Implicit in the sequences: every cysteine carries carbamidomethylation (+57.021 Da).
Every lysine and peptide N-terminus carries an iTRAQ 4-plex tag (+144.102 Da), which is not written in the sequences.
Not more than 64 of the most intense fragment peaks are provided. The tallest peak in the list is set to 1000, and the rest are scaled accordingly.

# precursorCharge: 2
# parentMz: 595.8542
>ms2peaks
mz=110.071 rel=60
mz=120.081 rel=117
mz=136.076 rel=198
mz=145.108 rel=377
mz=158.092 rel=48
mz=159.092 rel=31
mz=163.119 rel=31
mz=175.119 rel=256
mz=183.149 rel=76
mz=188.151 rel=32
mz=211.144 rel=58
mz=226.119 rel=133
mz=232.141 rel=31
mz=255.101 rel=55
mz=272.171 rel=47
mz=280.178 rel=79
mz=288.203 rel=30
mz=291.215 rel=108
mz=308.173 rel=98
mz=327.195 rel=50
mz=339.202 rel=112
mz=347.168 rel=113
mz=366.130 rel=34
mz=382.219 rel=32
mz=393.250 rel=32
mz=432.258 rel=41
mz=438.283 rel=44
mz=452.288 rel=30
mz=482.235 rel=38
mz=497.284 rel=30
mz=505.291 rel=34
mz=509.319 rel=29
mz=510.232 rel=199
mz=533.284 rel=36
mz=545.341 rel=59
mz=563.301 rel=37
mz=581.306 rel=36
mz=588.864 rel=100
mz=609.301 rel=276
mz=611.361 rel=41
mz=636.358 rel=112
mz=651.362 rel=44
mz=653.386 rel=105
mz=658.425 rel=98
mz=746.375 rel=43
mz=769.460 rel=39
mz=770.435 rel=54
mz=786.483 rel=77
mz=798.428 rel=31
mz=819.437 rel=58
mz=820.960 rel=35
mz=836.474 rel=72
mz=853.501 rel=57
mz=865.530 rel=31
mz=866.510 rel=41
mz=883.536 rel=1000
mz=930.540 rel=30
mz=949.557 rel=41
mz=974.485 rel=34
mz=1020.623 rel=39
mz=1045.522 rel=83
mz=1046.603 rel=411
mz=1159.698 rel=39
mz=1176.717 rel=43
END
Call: YPQLLSGIR (99%)
Mods: only the fixed ones; Formula: C52[13C]3H91N14[15N]O14; Precursor mass error: -0.2 ppm; Matched intensity: 46%; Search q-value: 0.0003
Peak identities: y8 883.536, cleaved tag 145.108, y1 175.119, Y immonium 136.076, internal PQL 339.202, b1 308.173, y6 658.425, a1 280.178, y7 786.483, y5 545.341, y1-NH3 158.092, y4 432.258, y8-NH3 866.510, y7-NH3 769.460, b3 533.284, a3 505.291, y8-H2O 865.530, y2 288.203, internal PQLL 452.288

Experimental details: The sample under study is from Mus musculus. Sample details: material: sperm; itraq mix: Cmtm4 knockout and wild type. The peptides result from digestion with trypsin. The measurements were made on Q Exactive.